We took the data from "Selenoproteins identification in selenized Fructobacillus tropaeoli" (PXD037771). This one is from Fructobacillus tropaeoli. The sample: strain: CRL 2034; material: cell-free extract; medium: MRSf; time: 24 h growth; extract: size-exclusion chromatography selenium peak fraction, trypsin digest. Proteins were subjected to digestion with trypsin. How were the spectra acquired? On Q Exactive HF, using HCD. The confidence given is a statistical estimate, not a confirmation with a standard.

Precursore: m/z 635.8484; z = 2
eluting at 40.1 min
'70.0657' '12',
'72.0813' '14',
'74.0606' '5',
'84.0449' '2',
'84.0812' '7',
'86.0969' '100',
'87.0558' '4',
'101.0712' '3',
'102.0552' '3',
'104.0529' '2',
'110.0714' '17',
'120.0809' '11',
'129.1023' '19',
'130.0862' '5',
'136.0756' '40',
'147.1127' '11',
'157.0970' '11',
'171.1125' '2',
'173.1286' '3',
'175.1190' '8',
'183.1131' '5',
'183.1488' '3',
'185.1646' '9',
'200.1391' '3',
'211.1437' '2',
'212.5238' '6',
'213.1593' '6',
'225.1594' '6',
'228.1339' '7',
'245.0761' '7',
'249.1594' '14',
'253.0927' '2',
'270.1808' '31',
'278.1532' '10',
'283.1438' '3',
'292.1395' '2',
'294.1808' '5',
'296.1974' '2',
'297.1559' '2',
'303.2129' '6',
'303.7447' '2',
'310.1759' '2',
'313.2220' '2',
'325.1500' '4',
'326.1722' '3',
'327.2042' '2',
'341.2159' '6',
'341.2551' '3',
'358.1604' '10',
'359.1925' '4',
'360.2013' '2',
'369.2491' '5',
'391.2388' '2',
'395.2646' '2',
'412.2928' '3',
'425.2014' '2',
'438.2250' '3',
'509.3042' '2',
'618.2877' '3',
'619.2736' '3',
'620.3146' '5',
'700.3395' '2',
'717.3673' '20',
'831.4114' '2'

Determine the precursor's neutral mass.
Neutral mass: 1269.682 Da; formula: (m/z − 1.00728) × 2.

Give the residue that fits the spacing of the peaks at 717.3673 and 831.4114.
The gap amounts to 114.0441; the matching residue is asparagine (N) at residue mass 114.0429.

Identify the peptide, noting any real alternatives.
GVLVANPPYGQR (0.99)

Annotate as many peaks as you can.
- imm. P, 70.0657
- imm. V, 72.0813
- imm. Q-NH3, 84.0449
- imm. L/I, 86.0969
- imm. N, 87.0558
- imm. Q, 101.0712
- a2, 129.1023
- imm. Y, 136.0756
- b2, 157.0970
- int(VA), 171.1125
- y1, 175.1190
- int(VL-CO), 185.1646
- int(VL), 213.1593
- b3, 270.1808
- a4, 341.2551
- y3, 360.2013
- b4, 369.2491
- y5, 620.3146
- y6-NH3, 700.3395
- y6, 717.3673
- y7, 831.4114

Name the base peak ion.
m/z: 86.0969 | Ion: imm. L/I | Description: the immonium ion of leucine or isoleucine

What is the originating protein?
N6-adenine-specific DNA methylase (FTRO_0011700, A0A3F3GWK4), residues 300 to 311 (other genes whose proteins hold it: 1).